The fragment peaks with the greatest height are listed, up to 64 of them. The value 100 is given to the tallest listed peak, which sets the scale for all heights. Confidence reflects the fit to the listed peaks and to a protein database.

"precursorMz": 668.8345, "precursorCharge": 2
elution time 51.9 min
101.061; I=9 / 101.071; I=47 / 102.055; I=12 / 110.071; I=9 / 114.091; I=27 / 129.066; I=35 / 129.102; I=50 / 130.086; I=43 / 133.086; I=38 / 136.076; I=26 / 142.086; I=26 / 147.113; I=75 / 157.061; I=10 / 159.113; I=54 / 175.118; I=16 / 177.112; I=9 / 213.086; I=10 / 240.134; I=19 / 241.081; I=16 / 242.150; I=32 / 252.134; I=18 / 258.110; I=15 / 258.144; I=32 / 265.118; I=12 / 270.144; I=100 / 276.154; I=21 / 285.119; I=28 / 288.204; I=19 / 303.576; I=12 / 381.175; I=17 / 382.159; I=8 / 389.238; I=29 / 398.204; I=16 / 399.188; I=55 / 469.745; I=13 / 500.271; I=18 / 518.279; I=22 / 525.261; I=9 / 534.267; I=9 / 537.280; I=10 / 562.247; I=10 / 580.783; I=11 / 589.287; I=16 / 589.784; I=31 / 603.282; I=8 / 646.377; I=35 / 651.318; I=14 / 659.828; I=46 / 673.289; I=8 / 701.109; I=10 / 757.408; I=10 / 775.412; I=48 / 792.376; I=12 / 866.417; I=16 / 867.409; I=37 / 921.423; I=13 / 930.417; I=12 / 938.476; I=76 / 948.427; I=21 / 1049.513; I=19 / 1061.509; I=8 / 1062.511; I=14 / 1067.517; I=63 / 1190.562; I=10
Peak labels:
147.113 y1 +K
276.154 y2 +E
389.238 y3 +L
518.279 y4 +E
646.377 y5 +K
775.412 y6 +E
938.476 y7 +Y
469.745 y7^2
1067.517 y8 +E
534.267 y8^2
142.086 b1 +(+27.99)-I
270.144 b2 +Q
399.188 b3 +E
562.247 b4 +Y
948.427 b7 +EKE
1061.509 b8 +L
1190.562 b9 +E
129.102 y1-H2O
130.086 y1-NH3
258.144 y2-H2O
500.271 y4-H2O
757.408 y6-H2O
1049.513 y8-H2O
525.261 y8-H2O^2
589.287 y9-H2O^2
589.784 y9-NH3^2
252.134 b2-H2O
381.175 b3-H2O
382.159 b3-NH3
673.289 b5-H2O
930.417 b7-H2O
114.091 a1
242.150 a2
659.828 precursor-H2O^2
258.110 int QE
101.071 imm Q
102.055 imm E
136.076 imm Y
Ranked matches: {"(+27.99)-IQEYEKELEK": 0.85, "anything else": 0.15}
Mods: formylation on the N-terminus
Calculated mass: 1335.6558 Da
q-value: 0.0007
From protein: ATP synthase peripheral stalk subunit d, mitochondrial (ATP5PD, P13620)
Residues: 112-121
Species: Bos taurus

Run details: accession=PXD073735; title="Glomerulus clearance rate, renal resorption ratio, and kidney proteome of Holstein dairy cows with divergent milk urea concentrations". In terms of species, the sample is from Bos taurus. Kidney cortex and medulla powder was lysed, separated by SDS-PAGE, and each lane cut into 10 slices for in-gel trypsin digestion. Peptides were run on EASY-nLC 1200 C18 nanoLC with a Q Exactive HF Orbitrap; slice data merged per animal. Recorded for this sample: strain: German Holstein; material: kidney cortex and medulla; medium: total mixed ration, 15% crude protein. Digestion protease: trypsin. Acquired on Q Exactive HF.